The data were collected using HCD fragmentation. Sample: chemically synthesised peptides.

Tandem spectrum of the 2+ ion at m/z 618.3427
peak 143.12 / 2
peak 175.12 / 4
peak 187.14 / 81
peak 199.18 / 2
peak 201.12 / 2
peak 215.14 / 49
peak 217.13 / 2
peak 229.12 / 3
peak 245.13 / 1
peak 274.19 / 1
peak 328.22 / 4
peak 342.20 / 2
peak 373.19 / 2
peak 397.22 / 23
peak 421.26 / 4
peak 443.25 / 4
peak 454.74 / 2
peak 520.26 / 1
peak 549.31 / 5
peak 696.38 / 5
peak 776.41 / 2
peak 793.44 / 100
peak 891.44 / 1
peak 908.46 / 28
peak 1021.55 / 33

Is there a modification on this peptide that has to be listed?
The answer is no.

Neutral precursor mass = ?
(m/z − 1.00728) × 2 = 1234.671 Da.

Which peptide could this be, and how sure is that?
TLLDPFQFVR
Reliability: secure

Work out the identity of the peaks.
y1 175.12, a2 187.14, int LD-CO 201.12, b2 215.14, int PF-CO 217.13, int LD 229.12, int PF 245.13, y2 274.19, b3 328.22, int LLD 342.20, int PFQ 373.19, y6++ 397.22, y3 421.26, b4 443.25, y7++ 454.74, int PFQF 520.26, y4 549.31, y5 696.38, y6-NH3 776.41, y6 793.44, y7-NH3 891.44, y7 908.46, y8 1021.55

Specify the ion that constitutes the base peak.
m/z 793.44 is labelled y6, which refers to the last 6 residues (PFQFVR), charge 1+.

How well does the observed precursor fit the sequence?
The mass error is -0.1 ppm, as the calculated m/z is 618.3428.

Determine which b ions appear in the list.
b2, b3 and b4.

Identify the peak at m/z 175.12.
m/z 175.12 is due to y1, that is, the last residue (R), charge 1+.